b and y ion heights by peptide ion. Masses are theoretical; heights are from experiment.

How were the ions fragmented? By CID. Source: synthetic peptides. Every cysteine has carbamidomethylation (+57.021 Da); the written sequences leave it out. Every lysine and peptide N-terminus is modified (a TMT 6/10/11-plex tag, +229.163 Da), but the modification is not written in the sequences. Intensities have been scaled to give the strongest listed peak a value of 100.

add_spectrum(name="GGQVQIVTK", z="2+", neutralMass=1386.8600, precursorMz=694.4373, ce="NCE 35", mz=[287.192,344.213,376.276,472.272,477.323,522.834,571.340,576.392,689.476,699.399,812.483,817.534,911.551,916.603,1012.599,1044.661,1101.683], intensity=[6,12,46,61,100,1,61,82,23,34,72,45,65,27,31,4,14], annotation=["b1","b2","y1","b3","y2","y7²⁺","b4","y3","y4","b5","b6","y5","b7","y6","b8","y7","y8"])

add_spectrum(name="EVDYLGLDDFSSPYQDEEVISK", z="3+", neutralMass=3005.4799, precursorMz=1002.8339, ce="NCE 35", mz=[359.213,376.276,402.755,458.281,463.308,524.790,573.308,576.392,588.819,670.351,675.460,718.877,736.371,762.393,804.503,805.909,849.456,879.443,906.477,933.545,936.957,994.470,1019.561,1048.572,1051.012,1079.523,1134.588,1136.065,1176.631,1217.597,1249.615,1275.110,1324.645,1339.694,1396.683,1436.747,1483.715,1523.779,1570.747,1610.811,1830.864,1872.906,1958.922], intensity=[5,95,7,9,75,7,11,70,9,11,36,100,30,77,27,32,84,16,70,25,39,91,45,41,14,27,2,18,18,23,27,23,7,11,59,66,82,14,89,14,9,2,5], annotation=["b1","y1","y5²⁺","b2","y2","y7²⁺","b3","y3","y8²⁺","y9²⁺","y4","y10²⁺","b4","y11²⁺","y5","y12²⁺","b5","y13²⁺","b6","y6","y14²⁺","y15²⁺","b7","y7","y16²⁺","y17²⁺","b8","y18²⁺","y8","y19²⁺","b9","y20²⁺","y21²⁺","y9","b10","y10","b11","y11","b12","y12","b14","y14","b15"])

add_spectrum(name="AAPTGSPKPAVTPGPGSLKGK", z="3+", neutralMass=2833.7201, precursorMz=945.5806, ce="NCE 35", mz=[301.207,372.244,376.276,395.781,433.297,452.323,495.839,524.350,570.345,572.876,584.858,601.387,627.366,633.385,649.913,668.903,700.437,714.398,718.437,749.971,768.961,785.490,790.555,811.451,817.488,834.016,845.998,894.525,903.639,923.035,966.551,990.671,1012.645,1023.093,1047.693,1061.172,1104.688,1133.198,1144.745,1168.709,1183.722,1201.767,1230.233,1232.249,1267.767,1298.820,1336.799,1399.867,1435.867,1498.936,1536.915,1569.973,1667.026,1690.989], intensity=[13,23,5,1,5,2,2,2,8,9,27,7,4,2,52,23,20,15,40,4,69,2,10,3,4,14,26,12,13,22,5,5,3,3,4,32,6,9,18,15,3,24,5,100,30,96,3,31,8,6,16,1,22,2], annotation=["b1","b2","y1","y3²⁺","y2","y4²⁺","y5²⁺","y6²⁺","b4","y7²⁺","b8²⁺","y8²⁺","b5","b9²⁺","y9²⁺","b10²⁺","y10²⁺","b6","b11²⁺","y11²⁺","b12²⁺","y12²⁺","y3","b7","b13²⁺","y13²⁺","b14²⁺","b15²⁺","y4","b16²⁺","b17²⁺","y5","y14²⁺","b18²⁺","y6","y15²⁺","y16²⁺","y17²⁺","y7","b8","y18²⁺","y8","b20²⁺","y19²⁺","y20²⁺","y9","b10","y10","b11","y11","b12","y12","y13","b14"])

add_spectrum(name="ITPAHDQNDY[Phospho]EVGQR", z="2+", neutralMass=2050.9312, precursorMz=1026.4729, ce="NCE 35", mz=[303.178,343.254,360.199,444.302,459.267,473.687,496.772,530.708,541.355,588.310,594.738,611.307,612.392,652.251,720.781,732.822,749.451,756.299,797.343,804.826,831.340,846.877,855.349,864.478,875.388,939.417,946.367,992.536,1060.410,1106.579,1188.468,1221.606,1303.495,1440.554,1464.636,1511.591,1593.678,1608.644,1692.747,1709.692,1749.768,1877.827], intensity=[3,12,10,40,25,11,1,5,3,16,5,8,23,10,20,2,28,16,16,24,62,21,16,100,10,27,95,24,14,12,6,49,23,10,4,19,10,32,7,9,8,17], annotation=["y2","b1","y3","b2","y4","y7²⁺","b7²⁺","y8²⁺","b3","y5","y9²⁺","b9²⁺","b4","y10²⁺","y11²⁺","b10²⁺","b5","y12²⁺","b11²⁺","y13²⁺","y6","b12²⁺","y14²⁺","b6","b13²⁺","b14²⁺","y7","b7","y8","b8","y9","b9","y10","y11","b10","y12","b11","y13","b12","y14","b13","b14"])

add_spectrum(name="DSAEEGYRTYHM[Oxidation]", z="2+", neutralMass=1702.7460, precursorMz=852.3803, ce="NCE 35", mz=[303.112,345.197,432.229,503.266,567.223,569.272,619.796,632.309,680.285,701.328,723.324,761.352,769.857,818.373,943.409,981.436,1072.452,1137.537,1201.494,1238.585,1272.531,1359.563,1401.648], intensity=[1,10,2,4,1,2,2,11,3,4,2,20,100,2,10,3,5,4,2,1,2,10,5], annotation=["y2","b1","b2","b3","y4","b8²⁺","b9²⁺","b4","y11²⁺","b10²⁺","y5","b5","b11²⁺","b6","y7","b7","y8","b8","y9","b9","y10","y11","b10"])

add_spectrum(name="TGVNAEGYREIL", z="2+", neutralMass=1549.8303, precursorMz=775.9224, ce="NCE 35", mz=[331.218,388.239,487.308,530.330,582.306,589.312,601.351,610.817,653.833,672.388,693.393,710.375,750.414,801.430,858.452,879.457,950.494,1021.515,1064.537,1163.605,1177.616,1220.627,1306.659], intensity=[10,11,16,5,2,25,25,3,100,27,7,71,76,65,20,8,12,16,22,6,1,23,1], annotation=["b1","b2","b3","y4","y10²⁺","b9²⁺","b4","y11²⁺","b10²⁺","b5","y5","b11²⁺","y6","b6","b7","y7","y8","b8","y9","y10","b9","y11","b10"])

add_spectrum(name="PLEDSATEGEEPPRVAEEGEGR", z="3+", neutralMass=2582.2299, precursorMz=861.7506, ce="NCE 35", mz=[327.223,418.204,440.307,501.752,547.247,550.278,569.350,598.805,663.326,676.290,684.377,727.847,747.327,756.358,771.409,820.879,842.446,846.395,869.428,871.403,906.922,918.962,943.493,950.438,954.481,1007.951,1019.002,1072.536,1083.524,1112.034,1129.557,1176.556,1196.602,1205.066,1258.600,1387.643,1484.695,1511.708], intensity=[1,16,5,3,18,3,11,100,16,2,51,2,10,49,5,4,11,15,4,3,3,2,7,46,6,12,34,29,41,9,10,82,6,21,25,54,1,1], annotation=["b1","y4","b2","y9²⁺","y5","y10²⁺","b3","y11²⁺","y12²⁺","y6","b4","y13²⁺","y7","y14²⁺","b5","y15²⁺","b6","y8","b14²⁺","y16²⁺","y17²⁺","b15²⁺","b7","y18²⁺","b16²⁺","y19²⁺","b17²⁺","b8","b18²⁺","b19²⁺","b9","b20²⁺","y11","b21²⁺","b10","b11","b12","y14"])

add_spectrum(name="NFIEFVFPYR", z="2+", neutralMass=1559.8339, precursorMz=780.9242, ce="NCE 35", mz=[344.213,435.235,479.245,491.282,535.787,582.303,604.366,609.321,681.372,733.408,828.440,880.477,957.483,979.545,1070.567,1126.613,1217.635,1223.666,1386.729], intensity=[33,28,3,46,2,31,36,4,23,100,84,63,49,82,46,76,35,2,14], annotation=["b1","y3","y7²⁺","b2","y8²⁺","y4","b3","y9²⁺","y5","b4","y6","b5","y7","b6","y8","b7","y9","b8","b9"])

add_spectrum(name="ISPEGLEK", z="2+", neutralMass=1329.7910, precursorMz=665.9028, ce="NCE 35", mz=[343.254,376.276,402.737,430.286,451.263,494.779,505.318,618.402,656.382,675.424,713.403,804.466,826.487,901.519,955.530,988.551], intensity=[53,35,9,57,2,4,17,8,38,43,6,8,10,100,24,96], annotation=["b1","y1","y5²⁺","b2","y6²⁺","y7²⁺","y2","y3","b4","y4","b5","y5","b6","y6","b7","y7"])